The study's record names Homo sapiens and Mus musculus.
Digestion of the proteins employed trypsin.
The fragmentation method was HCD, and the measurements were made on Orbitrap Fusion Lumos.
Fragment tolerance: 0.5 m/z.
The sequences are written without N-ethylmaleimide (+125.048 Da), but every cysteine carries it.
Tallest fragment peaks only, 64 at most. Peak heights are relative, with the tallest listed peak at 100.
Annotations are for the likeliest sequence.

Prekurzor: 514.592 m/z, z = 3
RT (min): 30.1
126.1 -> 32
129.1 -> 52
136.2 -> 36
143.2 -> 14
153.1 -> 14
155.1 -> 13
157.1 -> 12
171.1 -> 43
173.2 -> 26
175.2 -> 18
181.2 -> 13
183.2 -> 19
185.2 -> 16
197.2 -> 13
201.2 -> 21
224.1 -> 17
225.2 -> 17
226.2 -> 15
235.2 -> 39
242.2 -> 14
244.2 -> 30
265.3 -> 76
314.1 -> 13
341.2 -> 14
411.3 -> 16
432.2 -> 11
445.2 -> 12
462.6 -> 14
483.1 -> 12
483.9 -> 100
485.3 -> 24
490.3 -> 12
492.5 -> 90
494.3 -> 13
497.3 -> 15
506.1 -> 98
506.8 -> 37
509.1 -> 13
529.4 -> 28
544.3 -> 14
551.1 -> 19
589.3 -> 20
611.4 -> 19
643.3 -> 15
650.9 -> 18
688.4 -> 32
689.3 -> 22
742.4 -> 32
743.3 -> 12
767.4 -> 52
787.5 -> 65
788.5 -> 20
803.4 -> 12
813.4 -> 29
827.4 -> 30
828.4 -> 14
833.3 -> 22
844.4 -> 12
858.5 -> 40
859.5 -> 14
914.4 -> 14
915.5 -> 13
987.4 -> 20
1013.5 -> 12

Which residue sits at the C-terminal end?
R, arginine.

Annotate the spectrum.
y1+ +R 175.2, y3+ +KE 432.2, y4+ +P 529.4, y4++ 265.3, y7+ +CDD 987.4, y7++ 494.3, y8++ +L 551.1, y10++ +AE 650.9, b2+ +KI 242.2, b8+ 1013.5, b2-H2O+ 224.1, y1-H2O+ or b3++ 157.1

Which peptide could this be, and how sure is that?
KIAELCDDPKER, 99%

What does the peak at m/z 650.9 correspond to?
The peak at m/z 650.9 is the ion y10++, which here means the last 10 residues (AELCDDPKER), charge 2+.

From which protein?
Vinculin (VCL, P18206, Homo sapiens), residues 417 to 428 (shared; other genes: 1).

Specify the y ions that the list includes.
y1, y3, y4, y7, y8 and y10.